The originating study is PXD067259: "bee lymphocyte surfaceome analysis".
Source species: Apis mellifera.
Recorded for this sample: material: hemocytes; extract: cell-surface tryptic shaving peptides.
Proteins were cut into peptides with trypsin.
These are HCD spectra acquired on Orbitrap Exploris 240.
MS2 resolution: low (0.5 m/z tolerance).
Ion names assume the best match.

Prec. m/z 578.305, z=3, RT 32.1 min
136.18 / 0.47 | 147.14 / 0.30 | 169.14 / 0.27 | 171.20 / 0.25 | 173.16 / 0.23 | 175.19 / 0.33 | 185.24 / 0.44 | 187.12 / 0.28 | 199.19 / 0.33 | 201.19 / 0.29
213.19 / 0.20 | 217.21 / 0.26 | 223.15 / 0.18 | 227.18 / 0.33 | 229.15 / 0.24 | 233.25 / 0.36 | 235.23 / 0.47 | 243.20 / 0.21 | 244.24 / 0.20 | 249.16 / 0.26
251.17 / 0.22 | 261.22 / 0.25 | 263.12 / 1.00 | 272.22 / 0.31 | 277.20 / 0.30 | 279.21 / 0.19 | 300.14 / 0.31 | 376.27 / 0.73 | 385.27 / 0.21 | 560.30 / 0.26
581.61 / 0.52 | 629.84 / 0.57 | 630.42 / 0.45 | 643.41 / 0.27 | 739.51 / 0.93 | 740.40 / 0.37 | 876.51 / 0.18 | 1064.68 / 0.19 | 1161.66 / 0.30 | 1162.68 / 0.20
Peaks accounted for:
175.19,y1
385.27,y3
739.51,y6
876.51,y7
1064.68,y9
1161.66,y10
581.61,y10²⁺
629.84,y11²⁺
263.12,b2
376.27,b3
235.23,a2
740.40,y6+i
1162.68,y10+i
Assignment: FDLVPPSTHPEQPLR (almost certain)
Molecular formula: C79H121N21O23
Calculated monoisotopic mass: 1731.8944 Da
Share of listed intensity explained: 44%
Protein: Fasciclin-2 isoform X1 (409849, A0A7M7LME1)
Taxon: Apis mellifera
Order not shown by the fragments: F1-D2, S7-T8, P10-Q12, P13-L14